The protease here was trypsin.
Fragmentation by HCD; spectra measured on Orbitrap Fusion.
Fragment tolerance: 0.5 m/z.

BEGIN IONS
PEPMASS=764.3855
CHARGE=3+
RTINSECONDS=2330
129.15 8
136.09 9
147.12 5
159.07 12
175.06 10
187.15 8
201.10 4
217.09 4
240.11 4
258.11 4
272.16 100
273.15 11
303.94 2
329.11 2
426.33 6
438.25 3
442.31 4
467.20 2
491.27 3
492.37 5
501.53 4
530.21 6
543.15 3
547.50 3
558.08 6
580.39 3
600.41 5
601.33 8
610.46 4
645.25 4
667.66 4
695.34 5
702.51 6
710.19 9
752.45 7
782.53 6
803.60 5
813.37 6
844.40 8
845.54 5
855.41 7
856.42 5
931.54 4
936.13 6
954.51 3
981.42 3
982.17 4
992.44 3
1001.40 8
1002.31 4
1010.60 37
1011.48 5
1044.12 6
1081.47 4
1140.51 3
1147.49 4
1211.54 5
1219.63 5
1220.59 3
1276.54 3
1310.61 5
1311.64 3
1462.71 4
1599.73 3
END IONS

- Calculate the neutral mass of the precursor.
  Subtract 1.00728 from the m/z and multiply the result by 3: 2290.135 Da.

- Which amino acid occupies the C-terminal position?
  R (arginine).

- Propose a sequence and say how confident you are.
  {"GSIYHSVEGPLAVHGEGITDPR": 0.99}

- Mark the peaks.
  175.06 = y1, 272.16 = y2, 601.33 = y5, 844.40 = y8, 981.42 = y9, 491.27 = y9++, 710.19 = y14++, 936.13 = y18++, 258.11 = b3, 645.25 = b6, 1140.51 = b11, 1211.54 = b12, 1310.61 = b13, 1010.60 = b20++, 240.11 = b3-H2O, 855.41 = b8-H2O, 1001.40 = b20-H2O++, 136.09 = immonium Y, 845.54 = y8 13C, 1311.64 = b13 13C

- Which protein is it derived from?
  Bridge-like lipid transfer protein family member 1 (Bltp1, A2AAE1), residues 1431 to 1452.

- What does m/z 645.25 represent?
  m/z 645.25, ion b6, the first 6 residues (GSIYHS), charge 1+.

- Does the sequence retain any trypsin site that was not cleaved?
  None were missed.